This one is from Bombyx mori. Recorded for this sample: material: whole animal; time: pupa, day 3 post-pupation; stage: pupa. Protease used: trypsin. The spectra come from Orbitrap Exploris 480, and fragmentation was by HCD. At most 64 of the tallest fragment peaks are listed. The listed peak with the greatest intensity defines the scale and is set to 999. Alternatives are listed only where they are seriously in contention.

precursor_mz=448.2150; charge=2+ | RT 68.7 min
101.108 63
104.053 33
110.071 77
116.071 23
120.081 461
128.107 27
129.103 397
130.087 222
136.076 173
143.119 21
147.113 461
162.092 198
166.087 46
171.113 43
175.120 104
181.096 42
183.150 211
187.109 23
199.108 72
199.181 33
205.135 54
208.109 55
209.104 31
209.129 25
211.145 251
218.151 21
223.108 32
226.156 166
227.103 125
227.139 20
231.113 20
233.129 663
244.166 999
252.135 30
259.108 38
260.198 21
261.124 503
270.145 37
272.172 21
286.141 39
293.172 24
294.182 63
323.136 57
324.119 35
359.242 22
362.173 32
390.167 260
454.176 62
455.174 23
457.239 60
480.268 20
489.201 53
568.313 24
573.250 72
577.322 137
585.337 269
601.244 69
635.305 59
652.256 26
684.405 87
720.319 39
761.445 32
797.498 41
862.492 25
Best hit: [Delta:H(2)C(2)]-YAEFDPK
Estimated confidence: fairly confident, 90%
Mods: an acetaldehyde adduct on the N-terminus | Calculated monoisotopic mass: 894.4123 Da | Cleavages seen: 4 of 6 | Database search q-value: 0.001 | Measured neutral mass: 894.415 Da
Assignments:
y1+	147.113
y2+	244.166
y5+	635.305
b2+	261.124
b3+	390.167
b5+	652.256
y1-H2O+	129.103
y1-NH3+	130.087
y2-H2O+	226.156
y2-NH3+	227.139
a1+	162.092
a2+	233.129
a3+	362.173
int(EFDP)	489.201
immonium K	101.108
immonium F	120.081
immonium Y	136.076